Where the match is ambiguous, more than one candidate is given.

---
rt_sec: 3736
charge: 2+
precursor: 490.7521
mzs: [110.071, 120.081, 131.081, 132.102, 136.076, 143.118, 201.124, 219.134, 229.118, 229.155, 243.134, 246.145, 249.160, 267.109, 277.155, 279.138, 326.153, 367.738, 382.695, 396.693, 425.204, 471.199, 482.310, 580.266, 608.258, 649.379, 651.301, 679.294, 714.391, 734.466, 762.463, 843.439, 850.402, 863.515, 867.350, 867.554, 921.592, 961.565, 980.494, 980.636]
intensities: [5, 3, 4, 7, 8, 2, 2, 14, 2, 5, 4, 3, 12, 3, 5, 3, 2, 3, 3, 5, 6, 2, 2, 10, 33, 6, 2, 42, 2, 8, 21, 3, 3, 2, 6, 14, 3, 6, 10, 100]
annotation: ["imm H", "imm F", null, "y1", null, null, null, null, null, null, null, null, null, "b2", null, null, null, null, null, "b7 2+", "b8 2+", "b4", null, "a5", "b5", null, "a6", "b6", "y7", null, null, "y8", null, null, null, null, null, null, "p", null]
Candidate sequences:
- HEFGHALGL | low
- HEFGHAIGL | low
The I/L forms fit the peaks equally well.
Neutral mass: 979.490 Da

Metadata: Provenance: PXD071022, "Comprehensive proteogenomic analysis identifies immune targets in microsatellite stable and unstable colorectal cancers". Derived from Homo sapiens. Experimental condition: material: primary tumor tissue (colon); clinical group: colorectal adenocarcinoma; extract: HLA class I peptides (W6/32 immunoprecipitation). Digestion: none; peptides measured without protease treatment. Data acquired on Orbitrap Ascend.